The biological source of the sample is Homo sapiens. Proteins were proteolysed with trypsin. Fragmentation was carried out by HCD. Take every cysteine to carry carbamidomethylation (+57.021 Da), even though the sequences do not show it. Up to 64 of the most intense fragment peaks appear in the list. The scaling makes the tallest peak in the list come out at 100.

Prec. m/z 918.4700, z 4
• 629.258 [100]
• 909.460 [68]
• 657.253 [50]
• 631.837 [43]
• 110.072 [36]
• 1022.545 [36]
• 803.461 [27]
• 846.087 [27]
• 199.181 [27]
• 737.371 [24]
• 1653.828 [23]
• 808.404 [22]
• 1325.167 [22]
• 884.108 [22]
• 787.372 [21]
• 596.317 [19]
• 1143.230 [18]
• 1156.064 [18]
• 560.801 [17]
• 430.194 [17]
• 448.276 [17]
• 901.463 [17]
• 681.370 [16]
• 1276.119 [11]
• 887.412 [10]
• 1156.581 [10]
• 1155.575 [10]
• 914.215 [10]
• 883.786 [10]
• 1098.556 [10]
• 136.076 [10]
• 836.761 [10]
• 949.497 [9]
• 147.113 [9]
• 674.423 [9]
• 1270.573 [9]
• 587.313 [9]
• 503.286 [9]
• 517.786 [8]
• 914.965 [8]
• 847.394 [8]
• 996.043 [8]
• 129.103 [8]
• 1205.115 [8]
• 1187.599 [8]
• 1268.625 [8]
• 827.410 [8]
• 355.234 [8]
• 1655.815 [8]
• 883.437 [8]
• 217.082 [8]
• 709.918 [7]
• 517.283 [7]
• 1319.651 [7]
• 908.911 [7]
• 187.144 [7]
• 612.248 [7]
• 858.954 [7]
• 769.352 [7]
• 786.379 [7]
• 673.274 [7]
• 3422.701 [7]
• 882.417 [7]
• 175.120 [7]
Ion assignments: y1 +K 147.113, y4 +STL 448.276, y7 +SSD 737.371, y8 +A 808.404, y9 +T 909.460, y10 +I 1022.545, y16 1653.828, y16++ 827.410, y22++ 1155.575, y23++ +V 1205.115, y26++ +SAA 1319.651, b3 +LLQ 355.234, b8++ 517.283, b9++ +S 560.801, b10++ +A 596.317, b11++ +A 631.837, b12++ +V 681.370, b23++ 1268.625, b23+++ 846.087, b24++ +L 1325.167, b24+++ 883.786, b31++ 1655.815, y1-H2O 129.103, b10-H2O++ 587.313, b16-NH3++ 858.954, a2 199.181, precursor-NH3++++ 914.215, imm(H) 110.072, imm(Y) 136.076, b8++ isotope 517.786
Best match: LLQHYQLHSAAVN[Deamidated]GLSFHPSGNYLITASSDSTLK
Estimated probability: 90%
Modified residues: deamidation on N13 | Error: +2.2 ppm | Source protein: POC1 centriolar protein homolog A (POC1A, Q8NBT0) | Position in protein: 221-254 | Species: Homo sapiens | Measured neutral mass: 3669.851 Da | Residues the ladder does not order: L1-Q3, H4-H8, N13-H18, P19-Y23, S28-D30, T32-L33